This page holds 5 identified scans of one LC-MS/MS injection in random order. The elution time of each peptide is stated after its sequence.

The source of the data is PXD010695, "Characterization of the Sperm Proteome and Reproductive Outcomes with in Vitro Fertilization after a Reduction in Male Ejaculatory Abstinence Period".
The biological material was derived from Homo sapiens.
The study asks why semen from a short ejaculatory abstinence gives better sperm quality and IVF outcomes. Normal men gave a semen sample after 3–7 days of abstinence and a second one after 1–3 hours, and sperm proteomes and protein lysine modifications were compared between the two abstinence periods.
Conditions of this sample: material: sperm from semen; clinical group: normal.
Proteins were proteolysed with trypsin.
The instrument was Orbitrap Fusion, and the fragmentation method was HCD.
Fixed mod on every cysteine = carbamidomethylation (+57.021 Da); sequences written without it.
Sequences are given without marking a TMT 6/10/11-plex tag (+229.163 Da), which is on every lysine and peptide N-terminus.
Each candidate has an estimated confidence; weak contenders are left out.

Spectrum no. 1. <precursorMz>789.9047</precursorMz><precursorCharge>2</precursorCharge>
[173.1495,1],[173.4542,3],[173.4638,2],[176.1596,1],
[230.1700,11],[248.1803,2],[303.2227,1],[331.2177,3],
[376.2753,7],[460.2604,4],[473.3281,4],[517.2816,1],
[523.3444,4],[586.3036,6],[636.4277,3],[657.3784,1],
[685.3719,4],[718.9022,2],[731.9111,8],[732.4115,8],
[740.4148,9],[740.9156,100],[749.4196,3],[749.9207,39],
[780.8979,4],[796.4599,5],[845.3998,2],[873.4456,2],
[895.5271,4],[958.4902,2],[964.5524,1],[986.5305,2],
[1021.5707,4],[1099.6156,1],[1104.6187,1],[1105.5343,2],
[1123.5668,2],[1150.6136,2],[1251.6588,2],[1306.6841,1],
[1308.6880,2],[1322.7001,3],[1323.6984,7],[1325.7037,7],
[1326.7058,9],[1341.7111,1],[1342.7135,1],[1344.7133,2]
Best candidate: TEGS[Phospho]VCLFK (prob. 0.99)
Fragment ions:
- precursor-H3PO4++, 740.9156
- cleaved tag, 230.1700
- y1, 376.2753
- b4-H3PO4, 586.3036
- y4, 796.4599
- y5, 895.5271
- y2, 523.3444
- b2, 460.2604
- y7-H3PO4, 1021.5707
- b5-H3PO4, 685.3719
- precursor-H2O++, 780.8979
- b1, 331.2177
- y3, 636.4277
- y8-H3PO4, 1150.6136
- b7-H3PO4, 958.4902
- b6-H3PO4, 845.3998
- b3, 517.2816
- a1, 303.2227
- y6-H3PO4, 964.5524
Elution time: 27.6 minutes

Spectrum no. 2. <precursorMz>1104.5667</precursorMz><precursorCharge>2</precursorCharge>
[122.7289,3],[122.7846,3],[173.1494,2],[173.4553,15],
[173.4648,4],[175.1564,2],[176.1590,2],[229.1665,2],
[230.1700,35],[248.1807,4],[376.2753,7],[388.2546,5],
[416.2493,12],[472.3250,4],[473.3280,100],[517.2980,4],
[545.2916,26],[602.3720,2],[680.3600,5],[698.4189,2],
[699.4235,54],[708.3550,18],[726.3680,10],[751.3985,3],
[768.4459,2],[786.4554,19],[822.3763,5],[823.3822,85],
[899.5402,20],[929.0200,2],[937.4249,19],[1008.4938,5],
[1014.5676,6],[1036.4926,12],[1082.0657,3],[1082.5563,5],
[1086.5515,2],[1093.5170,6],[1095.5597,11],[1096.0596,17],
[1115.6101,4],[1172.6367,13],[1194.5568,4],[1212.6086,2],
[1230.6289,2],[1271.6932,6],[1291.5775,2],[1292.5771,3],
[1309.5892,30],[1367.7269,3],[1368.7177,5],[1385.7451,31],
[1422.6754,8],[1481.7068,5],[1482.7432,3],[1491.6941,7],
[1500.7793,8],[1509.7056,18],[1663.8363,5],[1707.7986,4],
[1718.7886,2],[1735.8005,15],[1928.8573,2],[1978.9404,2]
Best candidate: WEYN[Deamidated]NVGTDLSPEPK (prob. 0.99)
Fragment ions:
- y2, 473.3280
- b4, 823.3822
- y4, 699.4235
- cleaved tag, 230.1700
- y11, 1385.7451
- b9, 1309.5892
- b2, 545.2916
- y6, 899.5402
- b5, 937.4249
- y5, 786.4554
- b11, 1509.7056
- b3, 708.3550
- precursor-NH3++, 1096.0596
- b13, 1735.8005
- y9, 1172.6367
- b1, 416.2493
- b6, 1036.4926
- precursor-H2O++, 1095.5597
- b10, 1422.6754
- y12, 1500.7793
- y1, 376.2753
- b11-H2O, 1491.6941
- y10, 1271.6932
- y7, 1014.5676
- b7, 1093.5170
- a3, 680.3600
- y13, 1663.8363
- a1, 388.2546
- a6, 1008.4938
- y11-NH3, 1368.7177
- a11, 1481.7068
- b8, 1194.5568
- y8, 1115.6101
- a13, 1707.7986
- a2, 517.2980
- y11-H2O, 1367.7269
- b9-H2O isotope, 1292.5771
- b13-NH3, 1718.7886
- y5-H2O, 768.4459
- b9-H2O, 1291.5775
- y3, 602.3720
Elution time: 27.4 minutes

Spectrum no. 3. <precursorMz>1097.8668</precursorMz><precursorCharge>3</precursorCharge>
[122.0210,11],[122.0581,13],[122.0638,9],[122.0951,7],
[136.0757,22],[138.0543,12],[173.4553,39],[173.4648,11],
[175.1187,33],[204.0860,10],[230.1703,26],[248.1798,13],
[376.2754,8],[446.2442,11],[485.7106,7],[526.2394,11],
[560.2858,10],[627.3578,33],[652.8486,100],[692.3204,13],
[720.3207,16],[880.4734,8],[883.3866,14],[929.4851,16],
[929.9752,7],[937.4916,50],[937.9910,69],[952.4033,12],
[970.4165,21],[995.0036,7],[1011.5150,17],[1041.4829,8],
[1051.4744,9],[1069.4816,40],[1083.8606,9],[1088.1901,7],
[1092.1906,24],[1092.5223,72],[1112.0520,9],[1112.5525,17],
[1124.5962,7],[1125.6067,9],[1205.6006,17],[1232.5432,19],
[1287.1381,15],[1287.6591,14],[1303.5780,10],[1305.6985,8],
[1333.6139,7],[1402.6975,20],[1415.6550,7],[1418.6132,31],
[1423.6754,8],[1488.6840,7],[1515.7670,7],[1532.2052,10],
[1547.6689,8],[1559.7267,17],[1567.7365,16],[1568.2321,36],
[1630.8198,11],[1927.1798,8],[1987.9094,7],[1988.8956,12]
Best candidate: SENCYSVYADQVNIDYLMNRPQNLR (prob. 0.99)
Fragment ions:
- y10++, 652.8486
- precursor-NH3+++ isotope, 1092.5223
- y15++ isotope, 937.9910
- y15++, 937.4916
- b7, 1069.4816
- y1, 175.1187
- y5, 627.3578
- b10, 1418.6132
- cleaved tag, 230.1703
- precursor-NH3+++, 1092.1906
- Imm-Y, 136.0757
- b6, 970.4165
- y11-NH3, 1402.6975
- b8, 1232.5432
- y18++ isotope, 1112.5525
- y8-NH3, 1011.5150
- b4, 720.3207
- b5, 883.3866
- y10-NH3, 1287.6591
- a4, 692.3204
- b6-H2O, 952.4033
- b2, 446.2442
- b9, 1303.5780
- b3, 560.2858
- y9-NH3 isotope, 1125.6067
- y18++, 1112.0520
- b7-H2O, 1051.4744
- y7-NH3, 880.4734
- y23++, 1423.6754
- a7, 1041.4829
- b15, 1987.9094
- y16++, 995.0036
- y9-NH3, 1124.5962
- y12-NH3, 1515.7670
Elution time: 29.6 minutes

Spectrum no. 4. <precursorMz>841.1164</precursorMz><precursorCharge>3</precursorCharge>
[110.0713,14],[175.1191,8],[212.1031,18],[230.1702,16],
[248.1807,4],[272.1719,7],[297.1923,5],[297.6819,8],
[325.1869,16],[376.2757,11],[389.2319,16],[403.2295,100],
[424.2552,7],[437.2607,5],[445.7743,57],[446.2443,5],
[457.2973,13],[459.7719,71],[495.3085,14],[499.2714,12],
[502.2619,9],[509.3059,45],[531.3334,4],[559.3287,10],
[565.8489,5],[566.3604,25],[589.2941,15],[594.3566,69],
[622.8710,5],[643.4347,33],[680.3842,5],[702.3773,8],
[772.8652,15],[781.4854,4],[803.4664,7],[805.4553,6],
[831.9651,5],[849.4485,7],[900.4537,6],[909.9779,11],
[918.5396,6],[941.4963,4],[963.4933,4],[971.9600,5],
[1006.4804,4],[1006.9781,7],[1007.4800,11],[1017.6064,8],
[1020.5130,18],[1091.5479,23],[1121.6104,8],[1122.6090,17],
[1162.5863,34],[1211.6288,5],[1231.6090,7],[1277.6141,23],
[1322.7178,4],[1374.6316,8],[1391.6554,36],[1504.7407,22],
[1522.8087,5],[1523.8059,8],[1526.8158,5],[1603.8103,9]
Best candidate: VAGHPNIVINN[Deamidated]AAGNFISPTER (prob. 0.99)
Fragment ions:
- b6++, 403.2295
- b7++, 459.7719
- b4, 594.3566
- b8++, 509.3059
- y13, 1391.6554
- y11, 1162.5863
- a4, 566.3604
- y12, 1277.6141
- y10, 1091.5479
- y14, 1504.7407
- internal PN, 212.1031
- y9, 1020.5130
- cleaved tag, 230.1702
- internal PNI, 325.1869
- y5, 589.2941
- Imm-H, 110.0713
- b3, 457.2973
- y4, 502.2619
- y15, 1603.8103
- y1, 175.1191
- y13-NH3, 1374.6316
- b8, 1017.6064
- b4++, 297.6819
- y6, 702.3773
- y7, 849.4485
- internal PNIV, 424.2552
- b7, 918.5396
- b6, 805.4553
- b9++, 565.8489
- b10++, 622.8710
- b11++, 680.3842
- y8, 963.4933
Elution time: 24.4 minutes

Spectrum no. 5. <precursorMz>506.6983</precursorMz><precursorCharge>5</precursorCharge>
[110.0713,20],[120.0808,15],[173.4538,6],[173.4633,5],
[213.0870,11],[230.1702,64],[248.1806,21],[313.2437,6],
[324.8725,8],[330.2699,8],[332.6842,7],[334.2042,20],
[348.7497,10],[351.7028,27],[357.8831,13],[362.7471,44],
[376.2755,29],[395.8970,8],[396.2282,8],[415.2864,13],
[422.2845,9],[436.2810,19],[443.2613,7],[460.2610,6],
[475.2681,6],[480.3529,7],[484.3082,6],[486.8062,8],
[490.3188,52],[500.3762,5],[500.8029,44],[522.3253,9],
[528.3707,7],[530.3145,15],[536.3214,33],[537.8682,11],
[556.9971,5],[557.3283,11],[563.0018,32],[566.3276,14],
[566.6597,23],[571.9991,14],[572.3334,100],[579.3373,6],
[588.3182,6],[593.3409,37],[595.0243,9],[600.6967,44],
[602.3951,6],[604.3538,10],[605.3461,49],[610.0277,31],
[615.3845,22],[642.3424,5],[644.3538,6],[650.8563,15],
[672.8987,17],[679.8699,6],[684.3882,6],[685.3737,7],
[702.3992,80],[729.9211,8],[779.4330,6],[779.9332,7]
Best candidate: KHFEANN[Deamidated]GKLPDNK (prob. 0.99)
Fragment ions:
- b9+++, 572.3334
- y4, 702.3992
- cleaved tag, 230.1702
- y2, 490.3188
- y3, 605.3461
- b4++, 500.8029
- b2++, 362.7471
- b6++, 593.3409
- b5++, 536.3214
- b10+++, 610.0277
- y1, 376.2755
- y4++, 351.7028
- y7++, 615.3845
- Imm-H, 110.0713
- b4+++, 334.2042
- b3++, 436.2810
- y8++, 672.8987
- internal N[Deamidated]GK, 530.3145
- Imm-F, 120.0808
- b7++, 650.8563
- internal GK, 415.2864
- b5+++, 357.8831
- internal PD, 213.0870
- b6+++ isotope, 396.2282
- y9++, 729.9211
- b6+++, 395.8970
- internal GKL, 528.3707
- y4-NH3, 685.3737
- internal NN[Deamidated]GK, 644.3538
- y4-H2O, 684.3882
- y3-NH3, 588.3182
- b7-NH3++, 642.3424
Elution time: 16.3 minutes